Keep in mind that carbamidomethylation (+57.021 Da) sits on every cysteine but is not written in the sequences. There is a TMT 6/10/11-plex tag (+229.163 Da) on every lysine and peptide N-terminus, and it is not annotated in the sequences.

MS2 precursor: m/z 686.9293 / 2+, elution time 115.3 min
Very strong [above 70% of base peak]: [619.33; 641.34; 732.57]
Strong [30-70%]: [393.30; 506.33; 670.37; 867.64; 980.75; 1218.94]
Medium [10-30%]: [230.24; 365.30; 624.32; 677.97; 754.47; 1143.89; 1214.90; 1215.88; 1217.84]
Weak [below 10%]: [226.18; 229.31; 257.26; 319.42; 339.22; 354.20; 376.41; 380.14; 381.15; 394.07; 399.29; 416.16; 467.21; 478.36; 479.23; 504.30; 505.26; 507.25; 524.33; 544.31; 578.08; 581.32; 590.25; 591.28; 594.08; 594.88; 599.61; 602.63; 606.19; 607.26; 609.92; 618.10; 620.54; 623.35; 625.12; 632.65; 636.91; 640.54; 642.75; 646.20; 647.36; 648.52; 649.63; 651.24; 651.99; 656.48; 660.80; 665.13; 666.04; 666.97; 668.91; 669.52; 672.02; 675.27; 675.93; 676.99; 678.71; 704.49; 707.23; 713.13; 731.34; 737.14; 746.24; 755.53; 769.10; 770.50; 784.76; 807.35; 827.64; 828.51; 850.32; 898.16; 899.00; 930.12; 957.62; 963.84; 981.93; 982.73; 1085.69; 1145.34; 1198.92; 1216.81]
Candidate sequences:
#1 YILIPQQLR (0.99)
Formula: C62[13C]4H110N15[15N]O15 | Precursor error: -0.0 ppm | Organism: Paratrimastix pyriformis | Precursor neutral mass: 1371.844 Da | Stretches of unproven order: P5-Q6
Peak annotations:
365.30	a1+
393.30	b1+
478.36	a2+
506.33	b2+
507.25	b2+ isotope
619.33	b3+
624.32	y5-NH3+
641.34	y5+
677.97	p-H2O++
704.49	a4+
732.57	b4+
754.47	y6+
755.53	y6+ isotope
867.64	y7+
957.62	b6+
980.75	y8+
981.93	y8+ isotope
1085.69	b7+
1198.92	b8+

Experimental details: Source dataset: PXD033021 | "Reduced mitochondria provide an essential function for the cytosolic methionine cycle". The analysed material came from Paratrimastix pyriformis. Sample conditions: material: cells; tmt channels: differential centrifugation subcellular fractions (LOPIT). Digest: trypsin. Spectra were recorded on Orbitrap Fusion using CID fragmentation. MS2 resolution: low (0.5 m/z tolerance).